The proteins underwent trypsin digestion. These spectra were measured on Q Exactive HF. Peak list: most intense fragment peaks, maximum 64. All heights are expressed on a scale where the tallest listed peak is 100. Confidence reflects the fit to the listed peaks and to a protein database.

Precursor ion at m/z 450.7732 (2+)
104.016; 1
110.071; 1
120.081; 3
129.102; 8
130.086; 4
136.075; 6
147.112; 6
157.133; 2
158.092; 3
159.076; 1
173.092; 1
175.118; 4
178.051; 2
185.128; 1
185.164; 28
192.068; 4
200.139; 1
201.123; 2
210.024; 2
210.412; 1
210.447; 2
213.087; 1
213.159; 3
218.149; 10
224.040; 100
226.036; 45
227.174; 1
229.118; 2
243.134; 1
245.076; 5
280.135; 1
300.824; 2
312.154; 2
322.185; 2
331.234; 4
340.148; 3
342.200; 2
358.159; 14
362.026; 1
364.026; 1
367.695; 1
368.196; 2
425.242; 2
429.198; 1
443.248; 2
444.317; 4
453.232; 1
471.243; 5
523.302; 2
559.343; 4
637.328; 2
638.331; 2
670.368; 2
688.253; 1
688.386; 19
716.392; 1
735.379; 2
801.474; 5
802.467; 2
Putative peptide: VIEDLIAK 98%
Formula: C41H73N9O13 | Theoretical neutral mass: 899.5328 Da | Intensity explained: 35% | Cleavages seen: 7 of 7 | Precursor neutral mass: 899.532 Da | Order not fixed by the main ion series: none
Peak annotations:
y(1)-H2O: 129.102
y(1)-NH3: 130.086
y(1): 147.112
a(2): 185.164
y(2)-H2O: 200.139
y(2)-NH3: 201.123
b(2): 213.159
y(2): 218.149
y(3): 331.234
internal IED-H2O: 340.148
b(3): 342.200
internal IED: 358.159
y(4): 444.317
internal IEDL: 471.243
y(5): 559.343
y(6)-H2O: 670.368
y(6): 688.386
y(7): 801.474